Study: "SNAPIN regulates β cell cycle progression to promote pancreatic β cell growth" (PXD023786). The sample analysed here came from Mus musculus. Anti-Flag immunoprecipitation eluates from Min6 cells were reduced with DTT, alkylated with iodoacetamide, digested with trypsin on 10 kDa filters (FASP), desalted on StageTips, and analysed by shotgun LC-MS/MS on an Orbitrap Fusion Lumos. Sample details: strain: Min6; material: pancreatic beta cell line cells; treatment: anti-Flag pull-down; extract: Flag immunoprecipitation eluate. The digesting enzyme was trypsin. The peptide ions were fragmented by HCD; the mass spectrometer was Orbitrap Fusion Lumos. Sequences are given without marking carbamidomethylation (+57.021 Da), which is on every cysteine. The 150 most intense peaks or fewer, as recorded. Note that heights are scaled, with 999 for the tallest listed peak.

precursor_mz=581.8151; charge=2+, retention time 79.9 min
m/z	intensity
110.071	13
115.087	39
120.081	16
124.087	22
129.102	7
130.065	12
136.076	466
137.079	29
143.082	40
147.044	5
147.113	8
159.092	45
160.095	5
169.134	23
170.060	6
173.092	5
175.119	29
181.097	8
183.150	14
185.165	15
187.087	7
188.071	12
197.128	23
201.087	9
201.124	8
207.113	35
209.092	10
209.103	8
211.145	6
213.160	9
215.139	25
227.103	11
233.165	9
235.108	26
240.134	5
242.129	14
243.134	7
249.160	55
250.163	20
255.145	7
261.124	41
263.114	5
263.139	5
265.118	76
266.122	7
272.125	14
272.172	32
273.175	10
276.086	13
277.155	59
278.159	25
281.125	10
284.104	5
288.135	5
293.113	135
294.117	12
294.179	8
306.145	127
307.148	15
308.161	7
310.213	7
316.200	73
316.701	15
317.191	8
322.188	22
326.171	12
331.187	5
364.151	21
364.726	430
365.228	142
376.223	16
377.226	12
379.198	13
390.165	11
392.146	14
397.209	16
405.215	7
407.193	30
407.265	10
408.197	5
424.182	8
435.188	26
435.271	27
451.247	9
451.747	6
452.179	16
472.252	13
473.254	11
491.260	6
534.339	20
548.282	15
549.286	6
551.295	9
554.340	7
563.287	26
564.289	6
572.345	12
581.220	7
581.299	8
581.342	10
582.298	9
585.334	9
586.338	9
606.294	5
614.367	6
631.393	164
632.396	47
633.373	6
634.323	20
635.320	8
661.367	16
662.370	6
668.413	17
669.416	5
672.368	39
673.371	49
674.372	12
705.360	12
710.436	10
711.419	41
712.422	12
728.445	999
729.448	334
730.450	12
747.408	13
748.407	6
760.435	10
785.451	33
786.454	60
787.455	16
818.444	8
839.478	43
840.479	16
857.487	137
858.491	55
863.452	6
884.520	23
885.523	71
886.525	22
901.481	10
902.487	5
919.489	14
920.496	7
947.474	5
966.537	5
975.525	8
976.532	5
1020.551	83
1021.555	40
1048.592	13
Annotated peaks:
| m/z | ion |
|---|---|
| 115.087 | a(2) |
| 120.081 | imm(F) |
| 136.076 | imm(Y) |
| 137.079 | imm(Y) isotope |
| 143.082 | b(2) |
| 169.134 | internal-PV-CO |
| 175.119 | y(1) |
| 185.165 | internal-VL-CO |
| 197.128 | internal-PV |
| 207.113 | internal-AY-CO |
| 209.092 | internal-EP-H2O |
| 213.160 | internal-VL |
| 227.103 | internal-EP |
| 235.108 | internal-AY |
| 265.118 | internal-YE-CO |
| 266.122 | internal-YE-CO isotope |
| 288.135 | b(3)-H2O |
| 293.113 | internal-YE |
| 294.117 | internal-YE isotope |
| 294.179 | internal-PPV |
| 306.145 | b(3) |
| 307.148 | b(3) isotope |
| 310.213 | internal-PVL |
| 316.200 | y(5)++ |
| 316.701 | y(5)++ isotope |
| 322.188 | y(2) |
| 364.151 | internal-AYE |
| 364.726 | y(6)++ |
| 365.228 | y(6)++ isotope |
| 390.165 | internal-YEP |
| 407.193 | a(4) |
| 407.265 | internal-PPVL |
| 408.197 | a(4) isotope |
| 435.188 | b(4) |
| 435.271 | y(3) |
| 534.339 | y(4) |
| 614.367 | y(5)-NH3 |
| 631.393 | y(5) |
| 632.396 | y(5) isotope |
| 711.419 | y(6)-NH3 |
| 712.422 | y(6)-NH3 isotope |
| 728.445 | y(6) |
| 729.448 | y(6) isotope |
| 730.450 | y(6) 2nd isotope |
| 839.478 | y(7)-H2O |
| 840.479 | y(7)-H2O isotope |
| 857.487 | y(7) |
| 858.491 | y(7) isotope |
| 1020.551 | y(8) |
| 1021.555 | y(8) isotope |
Suggested sequence: AAYEPPVLFR
Conf.: 0.99
Theoretical neutral mass: 1161.6182 Da
Precursor error: -2.2 ppm
Matched intensity: 74%
Protein: Biogenesis of lysosome-related organelles complex 1 subunit 4 (Bloc1s4, Q8VED2)
Neutral mass: 1161.616 Da
Residues the ladder does not order: none
Probably mixed in: IYVISLAEPR [z=2] - y(2) 272.172, b(2) 277.155, b(3) 376.223, y(4) 472.252, y(5) 585.334, y(6) 672.368, y(7) 785.451, y(8) 884.520